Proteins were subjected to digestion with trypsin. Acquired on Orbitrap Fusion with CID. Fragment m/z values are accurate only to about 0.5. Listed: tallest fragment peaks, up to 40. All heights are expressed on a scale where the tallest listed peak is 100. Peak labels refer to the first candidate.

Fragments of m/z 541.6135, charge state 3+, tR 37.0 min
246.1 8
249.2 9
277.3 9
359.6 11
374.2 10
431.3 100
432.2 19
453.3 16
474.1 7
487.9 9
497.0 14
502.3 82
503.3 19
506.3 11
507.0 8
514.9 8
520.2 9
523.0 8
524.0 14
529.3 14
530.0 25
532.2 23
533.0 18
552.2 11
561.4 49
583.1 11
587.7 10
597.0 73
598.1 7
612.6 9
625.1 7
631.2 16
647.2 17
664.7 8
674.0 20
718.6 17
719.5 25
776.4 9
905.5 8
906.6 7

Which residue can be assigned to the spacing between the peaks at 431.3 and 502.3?
Spacing 71.0 -> alanine (A), residue mass 71.0.

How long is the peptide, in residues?
14 residues in total.

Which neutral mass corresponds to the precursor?
Neutral mass = 3 × (m/z − 1.00728) = 1621.819 Da.

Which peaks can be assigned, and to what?
y2 +AR at 246.1, y3 +Q at 374.2, y4 +G at 431.3, y5 +A at 502.3, y6 +E at 631.2, y7++ +S at 359.6, y12++ at 674.0, b2 +YL at 277.3, b6 at 776.4, b7 +E at 905.5, b7++ at 453.3, b8++ +S at 497.0, b9++ +E at 561.4, b10++ +A at 597.0, a2 at 249.2, a4 at 506.3, y4 isotope at 432.2, y5 isotope at 503.3

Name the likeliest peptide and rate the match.
1. YLKELEESEAGQAR: high, 99%

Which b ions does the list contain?
b2, b6, b7, b8, b9 and b10.

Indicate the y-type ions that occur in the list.
y2, y3, y4, y5, y6, y7 and y12.

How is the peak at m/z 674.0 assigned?
m/z 674.0 is y12++: the last 12 residues (KELEESEAGQAR), charge 2+.

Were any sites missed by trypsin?
The number of missed sites is 1: after K3.